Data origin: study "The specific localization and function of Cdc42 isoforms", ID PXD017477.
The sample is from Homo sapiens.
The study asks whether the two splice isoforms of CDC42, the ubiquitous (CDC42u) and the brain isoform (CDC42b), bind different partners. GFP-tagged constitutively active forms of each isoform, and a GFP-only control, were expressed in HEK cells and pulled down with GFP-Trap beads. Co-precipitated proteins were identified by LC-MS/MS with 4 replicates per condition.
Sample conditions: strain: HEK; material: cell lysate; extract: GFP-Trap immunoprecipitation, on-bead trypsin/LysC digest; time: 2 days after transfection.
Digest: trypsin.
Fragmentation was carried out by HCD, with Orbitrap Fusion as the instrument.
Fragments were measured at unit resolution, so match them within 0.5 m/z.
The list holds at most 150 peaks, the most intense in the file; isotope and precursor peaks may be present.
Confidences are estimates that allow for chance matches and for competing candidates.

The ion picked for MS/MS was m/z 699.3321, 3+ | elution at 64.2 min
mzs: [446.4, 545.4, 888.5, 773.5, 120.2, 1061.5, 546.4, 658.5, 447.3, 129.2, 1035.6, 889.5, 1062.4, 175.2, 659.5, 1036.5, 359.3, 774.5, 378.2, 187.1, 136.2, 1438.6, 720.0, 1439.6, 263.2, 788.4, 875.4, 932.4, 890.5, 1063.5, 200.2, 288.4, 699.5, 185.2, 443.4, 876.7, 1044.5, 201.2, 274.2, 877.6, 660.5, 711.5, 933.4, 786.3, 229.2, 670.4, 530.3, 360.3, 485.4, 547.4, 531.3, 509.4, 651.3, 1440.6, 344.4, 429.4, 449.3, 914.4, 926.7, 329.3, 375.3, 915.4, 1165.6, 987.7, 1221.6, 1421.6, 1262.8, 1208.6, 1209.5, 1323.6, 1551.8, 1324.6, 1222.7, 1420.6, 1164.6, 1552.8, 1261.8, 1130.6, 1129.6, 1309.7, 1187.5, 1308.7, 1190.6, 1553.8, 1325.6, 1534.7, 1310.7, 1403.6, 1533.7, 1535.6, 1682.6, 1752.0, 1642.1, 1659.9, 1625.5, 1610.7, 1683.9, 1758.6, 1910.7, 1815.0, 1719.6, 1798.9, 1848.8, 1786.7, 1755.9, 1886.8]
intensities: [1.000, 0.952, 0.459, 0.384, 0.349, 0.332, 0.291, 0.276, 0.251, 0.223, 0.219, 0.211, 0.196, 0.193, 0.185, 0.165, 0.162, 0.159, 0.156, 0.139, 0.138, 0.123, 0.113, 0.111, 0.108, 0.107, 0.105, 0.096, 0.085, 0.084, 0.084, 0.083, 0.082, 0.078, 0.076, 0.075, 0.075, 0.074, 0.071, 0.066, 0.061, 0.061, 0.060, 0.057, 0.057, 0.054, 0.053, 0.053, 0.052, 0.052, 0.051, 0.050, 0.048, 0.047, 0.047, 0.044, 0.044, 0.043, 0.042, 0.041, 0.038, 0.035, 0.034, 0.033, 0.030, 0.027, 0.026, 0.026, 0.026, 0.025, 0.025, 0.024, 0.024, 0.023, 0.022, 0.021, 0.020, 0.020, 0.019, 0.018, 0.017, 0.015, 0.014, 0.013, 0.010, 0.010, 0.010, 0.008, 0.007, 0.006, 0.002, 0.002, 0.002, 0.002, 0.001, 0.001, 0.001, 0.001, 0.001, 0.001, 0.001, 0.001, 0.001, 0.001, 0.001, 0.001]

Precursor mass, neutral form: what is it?
From (m/z − 1.00728) × 3 we get 2094.974 Da.

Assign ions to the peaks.
175.2 y(1) +R; 288.4 y(2) +L; 359.3 y(3) +A; 446.4 y(4) +S; 545.4 y(5) +V; 658.5 y(6) +L; 773.5 y(7) +D; 888.5 y(8) +D; 1035.6 y(9) +F; 1164.6 y(10) +E; 1221.6 y(11) +G; 1308.7 y(12) +S; 200.2 b(2) +AK; 329.3 b(3) +E; 443.4 b(4) +N; 530.3 b(5) +S; 788.4 b(7) +EE; 875.4 b(8) +S; 932.4 b(9) +G; 1061.5 b(10) +E; 1208.6 b(11) +F; 1323.6 b(12) +D; 1438.6 b(13) +D; 720.0 b(13)++; 1551.8 b(14) +L; 509.4 y(9)-H2O++; 914.4 b(9)-H2O; 1044.5 b(10)-NH3; 1421.6 b(13)-NH3; 120.2 imm(F); 360.3 y(3) isotope; 447.3 y(4) isotope; 546.4 y(5) isotope; 774.5 y(7) isotope; 889.5 y(8) isotope; 933.4 b(9) isotope; 1036.5 y(9) isotope; 1062.4 b(10) isotope; 1222.7 y(11) isotope; 1324.6 b(12) isotope; 1439.6 b(13) isotope; 1552.8 b(14) isotope

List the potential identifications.
AKENSEESGEFDDLVSALR (confidence 99%)